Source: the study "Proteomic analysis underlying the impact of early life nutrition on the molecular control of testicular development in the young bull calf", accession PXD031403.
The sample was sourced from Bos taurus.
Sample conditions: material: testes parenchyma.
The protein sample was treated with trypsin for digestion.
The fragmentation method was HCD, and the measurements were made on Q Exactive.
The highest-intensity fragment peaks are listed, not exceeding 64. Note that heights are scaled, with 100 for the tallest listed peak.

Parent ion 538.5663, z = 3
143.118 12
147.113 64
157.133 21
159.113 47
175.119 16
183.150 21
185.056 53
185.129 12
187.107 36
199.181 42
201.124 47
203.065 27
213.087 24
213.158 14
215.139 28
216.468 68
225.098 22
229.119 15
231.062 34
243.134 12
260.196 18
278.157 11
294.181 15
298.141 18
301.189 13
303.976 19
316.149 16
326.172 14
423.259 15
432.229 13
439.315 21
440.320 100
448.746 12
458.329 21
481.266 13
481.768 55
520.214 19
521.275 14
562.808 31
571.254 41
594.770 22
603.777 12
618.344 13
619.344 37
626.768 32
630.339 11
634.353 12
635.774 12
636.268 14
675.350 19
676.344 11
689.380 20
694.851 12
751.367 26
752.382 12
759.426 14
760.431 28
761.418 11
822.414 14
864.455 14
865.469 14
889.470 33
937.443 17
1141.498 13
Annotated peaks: {"y1+": 147.113, "a2+": 203.065, "b2+": 231.062, "y2+": 260.196, "a3+": 316.149, "y3+": 423.259, "y9++": 571.254, "y10-CH4SO++": 603.777, "y10-H2O++": 626.768, "y10++": 635.774, "y5+": 675.350, "y6+": 822.414, "y7+": 937.443, "y9+": 1141.498}
Candidates:
#1 DDLEGM[+15.9949]DFHDYLK [0.99]
Modifications: oxidation on M6 | Formula: C70H100N16O26S | Precursor mass error: +3.4 ppm | Matched intensity: 22% | Cleavages seen: 9 of 12 | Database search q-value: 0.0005 | Species: Bos taurus | Observed mass: 1612.677 Da | Stretches of unproven order: G5-M6, H9-D10